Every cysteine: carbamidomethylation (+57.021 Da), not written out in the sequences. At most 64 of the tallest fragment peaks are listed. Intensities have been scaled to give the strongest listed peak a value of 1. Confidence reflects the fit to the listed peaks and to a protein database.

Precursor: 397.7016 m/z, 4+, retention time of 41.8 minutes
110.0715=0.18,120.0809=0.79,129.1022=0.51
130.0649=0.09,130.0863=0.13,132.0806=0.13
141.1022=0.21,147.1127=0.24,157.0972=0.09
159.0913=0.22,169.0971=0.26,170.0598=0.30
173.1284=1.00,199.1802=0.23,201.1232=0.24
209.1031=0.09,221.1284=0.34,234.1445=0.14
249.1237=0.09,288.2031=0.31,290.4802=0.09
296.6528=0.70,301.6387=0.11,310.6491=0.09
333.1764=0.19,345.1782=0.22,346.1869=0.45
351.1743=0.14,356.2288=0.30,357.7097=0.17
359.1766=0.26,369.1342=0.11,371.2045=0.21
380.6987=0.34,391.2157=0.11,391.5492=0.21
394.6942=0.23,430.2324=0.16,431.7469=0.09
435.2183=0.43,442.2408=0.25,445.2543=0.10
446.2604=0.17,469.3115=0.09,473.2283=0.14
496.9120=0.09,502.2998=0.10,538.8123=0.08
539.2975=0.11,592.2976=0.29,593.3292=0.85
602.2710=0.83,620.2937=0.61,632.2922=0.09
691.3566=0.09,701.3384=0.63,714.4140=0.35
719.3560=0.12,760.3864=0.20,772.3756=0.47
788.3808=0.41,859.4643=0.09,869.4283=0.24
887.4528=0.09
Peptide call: VGGRW[Oxidation]FPAVCAHSK 70%
Neutral mass: 1586.777 Da
Assigned peaks:
110.0715 imm. H
120.0809 imm. F
129.1022 a2
130.0863 y1-NH3
147.1127 y1
157.0972 b2
159.0913 imm. W
234.1445 y2
290.4802 y8+++
301.6387 y5++
351.1743 y6++
369.1342 internal-CAH
371.2045 y3
435.2183 y8++
442.2408 y4
473.2283 internal-GGRW[Oxidation]
496.9120 y13+++
602.2710 y5
701.3384 y6
719.3560 b6
772.3756 y7
869.4283 y8
887.4528 b8

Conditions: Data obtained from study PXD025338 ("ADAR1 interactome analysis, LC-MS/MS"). Biological source: Homo sapiens. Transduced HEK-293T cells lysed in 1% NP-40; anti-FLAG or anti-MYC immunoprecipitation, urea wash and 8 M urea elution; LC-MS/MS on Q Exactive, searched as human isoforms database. Recorded for this sample: strain: HEK-293T; material: cells. Digest: trypsin. Instrument: Q Exactive; fragmentation: HCD.